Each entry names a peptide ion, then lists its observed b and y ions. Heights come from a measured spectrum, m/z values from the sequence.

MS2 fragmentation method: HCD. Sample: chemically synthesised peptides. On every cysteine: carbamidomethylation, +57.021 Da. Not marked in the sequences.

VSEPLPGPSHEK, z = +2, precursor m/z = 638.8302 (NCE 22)
147.113, 2% y1
187.108, 8% b2
276.155, 2% y2
316.150, 12% b3
376.190, 9% y7²⁺
413.203, 6% b4
432.732, 2% y8²⁺
481.259, 81% y9²⁺
526.287, 28% b5
545.780, 32% y10²⁺
589.296, 20% y11²⁺
597.299, 3% y5
623.340, 2% b6
654.321, 4% y6
680.361, 2% b7
751.373, 100% y7
864.446, 5% b9
864.457, 5% y8
961.510, 73% y9
1001.505, 3% b10
1090.553, 6% y10
1130.548, 2% b11
1177.585, 3% y11

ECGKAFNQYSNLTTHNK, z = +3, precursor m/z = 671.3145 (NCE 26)
147.113, 10% y1
261.156, 21% y2
290.081, 18% b2
347.102, 3% b3
357.201, 5% y6²⁺
398.215, 16% y3
404.176, 3% b7²⁺
414.222, 8% y7²⁺
457.738, 11% y8²⁺
468.206, 15% b8²⁺
499.262, 23% y4
539.270, 18% y9²⁺
546.234, 6% b5
549.737, 8% b9²⁺
593.253, 6% b10²⁺
600.310, 68% y5
603.299, 6% y10²⁺
650.275, 2% b11²⁺
660.321, 7% y11²⁺
693.302, 7% b6
706.817, 11% b12²⁺
713.394, 22% y6
733.855, 10% y12²⁺
769.373, 16% y13²⁺
807.345, 11% b7
827.437, 41% y7
833.421, 6% y14²⁺
861.932, 49% y15²⁺
876.394, 4% b15²⁺
914.469, 100% y8
933.415, 6% b16²⁺
935.404, 15% b8
941.947, 5% y16²⁺
1077.532, 30% y9
1098.467, 5% b9
1185.499, 3% b10
1205.591, 2% y10

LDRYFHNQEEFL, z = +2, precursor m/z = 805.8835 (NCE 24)
132.102, 1% y1
279.170, 10% y2
385.219, 2% b3
408.213, 2% y3
473.730, 3% b7²⁺
537.255, 2% y4
537.759, 14% b8²⁺
548.283, 2% b4
602.281, 26% b9²⁺
665.314, 2% y5
666.802, 100% b10²⁺
691.828, 7% y10²⁺
695.351, 14% b5
740.336, 71% b11²⁺
749.341, 7% y11²⁺
779.357, 4% y6
832.410, 22% b6
916.416, 9% y7
946.453, 9% b7
1063.484, 2% y8
1074.512, 7% b8
1203.554, 4% b9
1226.548, 2% y9
1332.597, 6% b10

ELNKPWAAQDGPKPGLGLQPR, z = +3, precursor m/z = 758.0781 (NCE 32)
175.119, 3% y1
272.172, 5% y2
357.177, 5% b3
400.230, 2% y3
419.251, 2% y8²⁺
483.298, 1% y9²⁺
485.272, 1% b4
513.314, 1% y4
560.335, 18% y11²⁺
570.336, 5% y5
582.325, 1% b5
617.849, 1% y12²⁺
681.878, 3% y13²⁺
683.420, 1% y6
717.397, 9% y14²⁺
740.441, 3% y7
752.915, 16% y15²⁺
768.404, 1% b6
837.494, 45% y8
845.955, 11% y16²⁺
894.481, 100% y17²⁺
910.478, 1% b8
958.529, 5% y18²⁺
965.589, 2% y9
1015.550, 4% y19²⁺
1119.663, 13% y11
1153.564, 4% b10
1210.585, 1% b11
1234.690, 5% y12
1362.749, 2% y13
1433.786, 1% y14
1504.823, 1% y15

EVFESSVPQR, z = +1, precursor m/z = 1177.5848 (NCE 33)
175.119, 61% y1
229.118, 15% b2
400.230, 80% y3
505.229, 22% b4
673.363, 100% y6
1048.542, 39% y9

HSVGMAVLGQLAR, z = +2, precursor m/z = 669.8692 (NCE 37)
175.119, 32% y1
225.098, 100% b2
324.167, 8% b3
359.240, 5% y3
381.188, 10% b4
512.229, 6% b5
544.320, 19% y5
583.266, 8% b6
657.404, 24% y6
682.334, 10% b7
756.473, 17% y7
827.510, 36% y8
958.550, 17% y9
1015.572, 90% y10
1114.640, 94% y11
1201.672, 93% y12